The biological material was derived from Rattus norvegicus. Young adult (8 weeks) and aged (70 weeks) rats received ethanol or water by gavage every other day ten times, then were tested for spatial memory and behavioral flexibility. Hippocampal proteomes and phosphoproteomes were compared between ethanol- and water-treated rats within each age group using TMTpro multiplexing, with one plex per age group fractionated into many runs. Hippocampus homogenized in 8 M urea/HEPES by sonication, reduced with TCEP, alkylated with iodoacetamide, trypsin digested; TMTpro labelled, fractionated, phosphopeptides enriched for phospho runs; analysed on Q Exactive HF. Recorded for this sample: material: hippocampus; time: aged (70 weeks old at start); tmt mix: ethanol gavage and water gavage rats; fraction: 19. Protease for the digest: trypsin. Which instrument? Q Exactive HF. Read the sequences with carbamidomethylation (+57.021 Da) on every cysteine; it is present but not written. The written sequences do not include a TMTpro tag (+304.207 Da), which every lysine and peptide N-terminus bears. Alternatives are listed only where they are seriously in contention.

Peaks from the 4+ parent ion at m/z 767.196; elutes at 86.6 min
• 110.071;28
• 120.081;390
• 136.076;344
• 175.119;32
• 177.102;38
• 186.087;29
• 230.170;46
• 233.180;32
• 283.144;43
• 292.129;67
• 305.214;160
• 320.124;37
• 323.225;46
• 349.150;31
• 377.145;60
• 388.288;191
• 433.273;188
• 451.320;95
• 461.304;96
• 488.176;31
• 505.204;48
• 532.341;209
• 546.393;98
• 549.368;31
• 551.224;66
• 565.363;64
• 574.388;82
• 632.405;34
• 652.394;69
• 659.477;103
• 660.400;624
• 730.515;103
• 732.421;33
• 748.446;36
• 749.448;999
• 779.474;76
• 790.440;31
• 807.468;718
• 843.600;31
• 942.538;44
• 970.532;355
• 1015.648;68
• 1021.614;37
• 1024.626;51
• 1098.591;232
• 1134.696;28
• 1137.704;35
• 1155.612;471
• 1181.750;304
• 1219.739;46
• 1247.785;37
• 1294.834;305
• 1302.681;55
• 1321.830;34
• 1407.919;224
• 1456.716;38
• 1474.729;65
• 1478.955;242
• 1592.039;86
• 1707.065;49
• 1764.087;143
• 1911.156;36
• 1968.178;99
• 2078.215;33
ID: QVQFYQGFGDLAILKPSNK
Probability: 99%
Mods: only the fixed ones
Elemental formula: C124[13C]21H228N28[15N]6O37
Monoisotopic mass: 3064.7531 Da
Explained intensity: 86%
From protein: Unconventional myosin-Ie (Myo1e, Q63356)
Residues: 896-914
Taxon: Rattus norvegicus
Observed mass: 3064.755 Da
Order taken from the database: none
Labelled peaks: 451.320 = y1 | 565.363 = y2 | 652.394 = y3 | 749.448 = y4 | 1181.750 = y5 | 1294.834 = y6 | 1407.919 = y7 | 1478.955 = y8 | 1592.039 = y9 | 1707.065 = y10 | 1764.087 = y11 | 1911.156 = y12 | 1968.178 = y13 | 433.273 = b1 | 532.341 = b2 | 660.400 = b3 | 807.468 = b4 | 970.532 = b5 | 1098.591 = b6 | 1155.612 = b7 | 1302.681 = b8 | 1474.729 = b10 | 732.421 = y4-NH3 | 2078.215 = y14-H2O | 790.440 = b4-NH3 | 1456.716 = b10-H2O | 632.405 = a3 | 779.474 = a4 | 942.538 = a5 | 186.087 = QG internal | 292.129 = YQ internal | 320.124 = FGD internal | 349.150 = YQG internal | 377.145 = GFGD internal | 546.393 = LK internal | 659.477 = ILK internal | 730.515 = AILK internal | 120.081 = immonium F | 136.076 = immonium Y | 305.214 = intact tag